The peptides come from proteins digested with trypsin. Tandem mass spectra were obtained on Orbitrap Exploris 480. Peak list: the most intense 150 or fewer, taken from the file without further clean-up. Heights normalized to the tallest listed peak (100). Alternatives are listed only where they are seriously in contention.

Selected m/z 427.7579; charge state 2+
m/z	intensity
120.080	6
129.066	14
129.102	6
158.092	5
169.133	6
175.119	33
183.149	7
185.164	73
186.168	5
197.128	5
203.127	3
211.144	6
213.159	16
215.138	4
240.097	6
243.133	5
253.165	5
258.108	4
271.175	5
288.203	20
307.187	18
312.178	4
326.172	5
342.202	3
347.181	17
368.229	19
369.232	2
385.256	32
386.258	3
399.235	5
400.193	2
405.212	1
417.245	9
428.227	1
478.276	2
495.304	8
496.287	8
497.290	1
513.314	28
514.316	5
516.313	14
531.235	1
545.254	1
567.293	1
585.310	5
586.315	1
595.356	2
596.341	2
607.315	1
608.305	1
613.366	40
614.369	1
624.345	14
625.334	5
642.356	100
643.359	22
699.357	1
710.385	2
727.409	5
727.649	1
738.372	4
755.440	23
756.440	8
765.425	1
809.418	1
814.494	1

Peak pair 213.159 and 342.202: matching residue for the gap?
For a gap of 129.043, the match is glutamate (E), with residue mass 129.043.

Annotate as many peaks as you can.
642.356: y5, 185.164: a2, 175.119: y1, 385.256: y3, 513.314: y4, 755.440: y6, 643.359: y5 M+1, 288.203: y2, 368.229: y3-NH3, 213.159: b2, 624.345: y5-H2O, 496.287: y4-NH3, 495.304: y4-H2O, 756.440: y6 M+1, 183.149: int(PI-CO), 211.144: int(PI), 240.097: int(EQ-H2O), 243.133: int(IE), 625.334: y5-NH3, 158.092: y1-NH3, 514.316: y4 M+1, 186.168: a2 M+1, 271.175: y2-NH3, 258.108: int(EQ), 215.138: int(IE-CO), 386.258: y3 M+1, 342.202: b3, 369.232: y3-NH3 M+1, 497.290: y4-NH3 M+1

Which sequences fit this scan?
VIEQPIR
Est. probability: 99%